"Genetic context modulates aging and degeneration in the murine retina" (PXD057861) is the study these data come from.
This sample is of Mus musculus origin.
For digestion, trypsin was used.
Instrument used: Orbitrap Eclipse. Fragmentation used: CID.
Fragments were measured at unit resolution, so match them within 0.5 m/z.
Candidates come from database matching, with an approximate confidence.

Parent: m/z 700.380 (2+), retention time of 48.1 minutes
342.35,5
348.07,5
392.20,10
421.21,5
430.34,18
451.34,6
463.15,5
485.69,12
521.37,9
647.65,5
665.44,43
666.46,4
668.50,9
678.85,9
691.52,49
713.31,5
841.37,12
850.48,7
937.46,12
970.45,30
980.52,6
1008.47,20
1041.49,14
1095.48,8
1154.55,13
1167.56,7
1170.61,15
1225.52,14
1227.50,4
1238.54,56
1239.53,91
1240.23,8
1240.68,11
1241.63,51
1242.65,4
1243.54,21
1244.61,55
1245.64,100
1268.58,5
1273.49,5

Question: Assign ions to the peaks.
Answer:
* 430.34 = y4
* 850.48 = y7 +YQE
* 937.46 = y8 +S
* 1008.47 = y9 +A
* 392.20 = b1 +[TMTpro]-S
* 463.15 = b2 +A
* 713.31 = b4 +SY
* 841.37 = b5 +Q
* 970.45 = b6 +E
* 1041.49 = b7 +A
* 1154.55 = b8 +L
* 1225.52 = b9 +A
* 691.52 = precursor-H2O++

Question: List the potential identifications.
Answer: [TMTpro]-SASYQEALAR 99%

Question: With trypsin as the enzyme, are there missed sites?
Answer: No, none.

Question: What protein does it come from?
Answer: Glial fibrillary acidic protein (Gfap, P03995), residues 318 to 327.